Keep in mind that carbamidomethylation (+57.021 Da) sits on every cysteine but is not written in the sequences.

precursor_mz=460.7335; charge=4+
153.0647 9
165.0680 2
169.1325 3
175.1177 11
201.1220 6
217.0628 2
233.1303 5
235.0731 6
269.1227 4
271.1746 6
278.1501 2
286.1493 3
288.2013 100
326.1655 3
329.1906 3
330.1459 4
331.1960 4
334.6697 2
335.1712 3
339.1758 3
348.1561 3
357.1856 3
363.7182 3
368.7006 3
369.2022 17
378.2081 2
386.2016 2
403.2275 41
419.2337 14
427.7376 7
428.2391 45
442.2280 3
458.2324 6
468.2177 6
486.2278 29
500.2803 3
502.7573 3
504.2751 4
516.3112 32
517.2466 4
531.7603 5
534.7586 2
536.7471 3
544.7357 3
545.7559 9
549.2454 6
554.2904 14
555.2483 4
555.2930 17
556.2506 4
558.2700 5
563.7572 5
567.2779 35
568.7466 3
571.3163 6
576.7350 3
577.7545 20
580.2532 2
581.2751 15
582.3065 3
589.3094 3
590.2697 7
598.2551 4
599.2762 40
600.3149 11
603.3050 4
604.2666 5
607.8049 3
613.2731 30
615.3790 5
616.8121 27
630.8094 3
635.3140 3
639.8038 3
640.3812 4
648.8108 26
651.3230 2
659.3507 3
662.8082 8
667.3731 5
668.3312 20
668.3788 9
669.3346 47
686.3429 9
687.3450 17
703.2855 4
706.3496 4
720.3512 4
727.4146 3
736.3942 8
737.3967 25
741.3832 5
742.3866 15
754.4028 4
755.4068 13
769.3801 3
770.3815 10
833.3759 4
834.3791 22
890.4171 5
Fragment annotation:
175.1177 → y1
201.1220 → internal IS
217.0628 → internal SM(ox)-H2O
235.0731 → internal SM(ox)
269.1227 → b2-NH3
271.1746 → y2-NH3
286.1493 → b2
288.2013 → y2
329.1906 → a3
330.1459 → internal ISM(ox)-H2O
334.6697 → b6-H2O++
339.1758 → b3-H2O
348.1561 → internal ISM(ox)
357.1856 → b3
386.2016 → y3-NH3
403.2275 → y3
458.2324 → a4
468.2177 → b4-H2O
486.2278 → b4
504.2751 → y9++
516.3112 → y4
549.2454 → b9++
568.7466 → b10-H2O++
577.7545 → b10++
604.2666 → b11-H2O++
613.2731 → b11++
615.3790 → y5
662.8082 → b12++
668.3312 → b6-H2O
669.3346 → y12-NH3++
686.3429 → b6
769.3801 → y14-NH3++
833.3759 → b7
Best match: ERAEISM(ox)LEGAVLDIR, carrying a sodium ion in place of a proton (+21.982 Da) at an undetermined site
How sure: 90%
Source protein: Glutathione S-transferase class-mu 26 kDa isozyme (P08515)

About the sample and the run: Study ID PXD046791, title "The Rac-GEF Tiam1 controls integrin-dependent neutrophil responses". The biological source of the sample is Mus musculus. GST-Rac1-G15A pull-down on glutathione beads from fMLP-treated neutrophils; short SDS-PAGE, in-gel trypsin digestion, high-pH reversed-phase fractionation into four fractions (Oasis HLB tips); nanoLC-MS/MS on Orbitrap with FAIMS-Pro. Proteins were subjected to digestion with trypsin. Setup: Orbitrap Fusion Lumos, HCD.